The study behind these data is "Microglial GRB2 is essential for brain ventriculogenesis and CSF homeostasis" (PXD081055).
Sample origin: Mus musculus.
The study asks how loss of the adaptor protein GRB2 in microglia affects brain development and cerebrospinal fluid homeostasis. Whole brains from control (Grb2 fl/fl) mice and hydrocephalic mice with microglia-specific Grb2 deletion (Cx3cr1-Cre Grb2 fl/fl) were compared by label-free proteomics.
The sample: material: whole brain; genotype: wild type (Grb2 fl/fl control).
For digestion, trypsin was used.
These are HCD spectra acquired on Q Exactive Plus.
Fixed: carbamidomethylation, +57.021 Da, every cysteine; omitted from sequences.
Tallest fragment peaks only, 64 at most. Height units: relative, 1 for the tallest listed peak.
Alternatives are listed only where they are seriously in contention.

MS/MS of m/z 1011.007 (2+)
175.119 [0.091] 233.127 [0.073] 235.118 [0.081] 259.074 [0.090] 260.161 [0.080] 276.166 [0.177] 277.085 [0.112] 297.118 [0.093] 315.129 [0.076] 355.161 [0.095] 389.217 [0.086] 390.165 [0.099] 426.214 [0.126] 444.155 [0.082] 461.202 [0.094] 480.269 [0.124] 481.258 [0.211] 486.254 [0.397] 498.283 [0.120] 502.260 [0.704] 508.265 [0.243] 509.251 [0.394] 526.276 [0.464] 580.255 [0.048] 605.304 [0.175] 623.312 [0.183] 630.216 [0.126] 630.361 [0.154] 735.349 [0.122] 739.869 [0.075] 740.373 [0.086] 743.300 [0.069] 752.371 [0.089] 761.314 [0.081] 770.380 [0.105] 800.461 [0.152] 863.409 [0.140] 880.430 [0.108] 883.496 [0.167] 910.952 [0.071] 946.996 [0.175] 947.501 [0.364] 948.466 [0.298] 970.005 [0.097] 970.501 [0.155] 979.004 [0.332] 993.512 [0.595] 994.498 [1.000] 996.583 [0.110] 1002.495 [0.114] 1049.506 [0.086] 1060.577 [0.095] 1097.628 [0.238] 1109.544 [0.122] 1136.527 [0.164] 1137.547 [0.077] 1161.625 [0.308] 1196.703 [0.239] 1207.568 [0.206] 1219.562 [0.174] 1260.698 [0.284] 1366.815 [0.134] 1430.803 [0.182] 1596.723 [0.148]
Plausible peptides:
1) EANM(+15.99)EGIVTIM(+15.99)GLKPETR: 99%
Modifications: oxidation on M4 and oxidation on M11 | Chemical formula: C84H145N23O30S2 | Matched intensity: 36% | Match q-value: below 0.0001 | Protein: Neural cell adhesion molecule 1 (Ncam1, P13595) | Position in protein: 555-572 | Protein's organism: Mus musculus | Order not fixed by the main ion series: E1-N3, M4-E5, G6-I7, G12-L13, P15-E16
Ion assignments: 502.260 (y4), 947.501 (y8), 979.004 (precursor-CH4SO^2), 1161.625 (y10), 1260.698 (y11), 1196.703 (y11-CH4SO), 1097.628 (y10-CH4SO), 1430.803 (y13), 276.166 (y2), 883.496 (y8-CH4SO), 630.361 (y5), 800.461 (y7), 630.216 (b6-H2O), 1002.495 (precursor-NH3^2), 996.583 (y9-CH4SO), 1060.577 (y9), 297.118 (b3-H2O), 175.119 (y1), 444.155 (b4-H2O), 761.314 (b7), 315.129 (b3), 743.300 (b7-H2O)